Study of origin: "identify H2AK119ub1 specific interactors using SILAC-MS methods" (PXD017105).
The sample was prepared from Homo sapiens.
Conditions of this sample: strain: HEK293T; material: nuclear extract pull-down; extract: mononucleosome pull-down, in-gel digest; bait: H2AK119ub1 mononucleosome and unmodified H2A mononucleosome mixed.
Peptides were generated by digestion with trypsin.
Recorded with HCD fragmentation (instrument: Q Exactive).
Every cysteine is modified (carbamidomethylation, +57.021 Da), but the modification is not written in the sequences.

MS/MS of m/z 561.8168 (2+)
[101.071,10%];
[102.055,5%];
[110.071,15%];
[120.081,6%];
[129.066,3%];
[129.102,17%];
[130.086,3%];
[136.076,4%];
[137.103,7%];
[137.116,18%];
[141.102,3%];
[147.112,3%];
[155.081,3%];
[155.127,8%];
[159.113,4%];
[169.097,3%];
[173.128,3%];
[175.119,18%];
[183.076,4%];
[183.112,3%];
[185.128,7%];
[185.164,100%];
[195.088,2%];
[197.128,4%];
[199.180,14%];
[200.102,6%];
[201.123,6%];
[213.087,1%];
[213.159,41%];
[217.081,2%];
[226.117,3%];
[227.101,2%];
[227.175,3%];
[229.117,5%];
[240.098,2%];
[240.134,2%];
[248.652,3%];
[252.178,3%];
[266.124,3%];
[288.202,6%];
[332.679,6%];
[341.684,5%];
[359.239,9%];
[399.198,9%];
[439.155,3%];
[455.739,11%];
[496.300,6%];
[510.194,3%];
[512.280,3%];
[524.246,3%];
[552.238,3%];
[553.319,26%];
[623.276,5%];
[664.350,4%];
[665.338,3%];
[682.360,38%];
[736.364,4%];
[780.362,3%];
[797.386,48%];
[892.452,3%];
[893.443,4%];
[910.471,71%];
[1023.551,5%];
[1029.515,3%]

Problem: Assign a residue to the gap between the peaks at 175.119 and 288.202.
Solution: Here the gap is 113.083, a match for leucine or isoleucine (L/I) with its residue mass of 113.084.

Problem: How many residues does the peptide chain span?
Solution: The peptide is 10 residues long.

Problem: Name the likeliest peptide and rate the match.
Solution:
- VILDEGHAIR: 0.99

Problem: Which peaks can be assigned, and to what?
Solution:
175.119: y1
288.202: y2
359.239: y3
496.300: y4
553.319: y5
682.360: y6
341.684: y6 2+
797.386: y7
399.198: y7 2+
910.471: y8
455.739: y8 2+
1023.551: y9
512.280: y9 2+
213.159: b2
664.350: y6-H2O
665.338: y6-NH3
332.679: y6-H2O 2+
780.362: y7-NH3
893.443: y8-NH3
185.164: a2
185.128: internal AI
195.088: internal GH
199.180: internal IL-CO
201.123: internal LD-CO
227.175: internal IL
229.117: internal LD
266.124: internal GHA
439.155: internal DEGH
102.055: imm(E)
110.071: imm(H)

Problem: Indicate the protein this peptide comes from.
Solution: Helicase-like transcription factor (HLTF, Q14527), residues 554 to 563.

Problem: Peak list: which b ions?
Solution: b2.